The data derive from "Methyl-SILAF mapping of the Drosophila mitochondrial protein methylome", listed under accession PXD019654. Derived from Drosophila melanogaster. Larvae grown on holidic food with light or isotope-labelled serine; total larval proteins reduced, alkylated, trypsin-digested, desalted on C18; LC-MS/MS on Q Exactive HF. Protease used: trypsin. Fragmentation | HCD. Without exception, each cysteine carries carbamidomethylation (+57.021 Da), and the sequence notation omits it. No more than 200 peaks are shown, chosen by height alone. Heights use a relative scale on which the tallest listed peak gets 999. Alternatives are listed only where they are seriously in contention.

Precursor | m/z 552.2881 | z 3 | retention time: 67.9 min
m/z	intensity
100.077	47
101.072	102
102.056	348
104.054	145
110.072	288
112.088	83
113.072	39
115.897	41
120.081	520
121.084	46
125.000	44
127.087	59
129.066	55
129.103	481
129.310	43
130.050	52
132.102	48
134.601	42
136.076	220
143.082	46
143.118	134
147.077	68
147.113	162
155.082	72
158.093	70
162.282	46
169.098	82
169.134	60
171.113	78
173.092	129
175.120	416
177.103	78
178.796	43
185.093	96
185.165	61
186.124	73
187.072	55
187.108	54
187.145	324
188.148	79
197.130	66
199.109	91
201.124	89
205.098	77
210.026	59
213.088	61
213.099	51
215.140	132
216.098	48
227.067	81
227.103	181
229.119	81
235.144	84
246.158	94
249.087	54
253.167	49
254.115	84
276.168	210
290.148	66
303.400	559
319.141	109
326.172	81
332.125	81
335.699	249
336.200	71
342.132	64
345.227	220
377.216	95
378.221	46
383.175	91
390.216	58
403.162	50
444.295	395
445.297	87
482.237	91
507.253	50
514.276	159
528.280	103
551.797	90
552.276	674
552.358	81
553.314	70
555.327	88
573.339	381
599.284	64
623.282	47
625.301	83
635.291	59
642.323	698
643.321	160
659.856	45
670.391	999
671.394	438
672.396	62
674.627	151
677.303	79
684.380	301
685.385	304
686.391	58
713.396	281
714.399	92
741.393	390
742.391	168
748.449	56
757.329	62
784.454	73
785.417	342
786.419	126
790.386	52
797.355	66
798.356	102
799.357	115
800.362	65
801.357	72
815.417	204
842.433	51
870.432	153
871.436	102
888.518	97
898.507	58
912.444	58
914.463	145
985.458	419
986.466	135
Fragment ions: 175.120 y1+ +R | 246.158 y2+ +A | 345.227 y3+ +V | 444.295 y4+ +V | 573.339 y5+ +E | 670.391 y6+ +P | 335.699 y6++ | 785.417 y7+ +D | 914.463 y8+ +E | 528.280 b4+ | 642.323 b5+ +N | 741.393 b6+ +V | 870.432 b7+ +E | 985.458 b8+ +D | 158.093 y1-NH3+ | 555.327 y5-H2O+ | 253.167 b2-NH3+ | 127.087 b2-NH3++ | 625.301 b5-NH3+ | 713.396 a6+ | 326.172 int. PEV | 342.132 int. EDP | 102.056 imm(E) | 112.088 imm(R-NH3) | 336.200 y6++ iso1 | 445.297 y4+ iso1 | 643.321 b5+ iso1 | 671.394 y6+ iso1 | 672.396 y6+ iso2 | 714.399 a6+ iso1 | 742.391 b6+ iso1 | 786.419 y7+ iso1 | 871.436 b7+ iso1 | 986.466 b8+ iso1
Best hit: IREENVEDPEVVAR
Confidence: high, 99%
Formula: C69H115N21O26 | Monoisotopic mass: 1653.8322 Da | Mass error: +6.2 ppm | Cleavages seen: 10 of 13 | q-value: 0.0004 | Precursor neutral mass: 1653.842 Da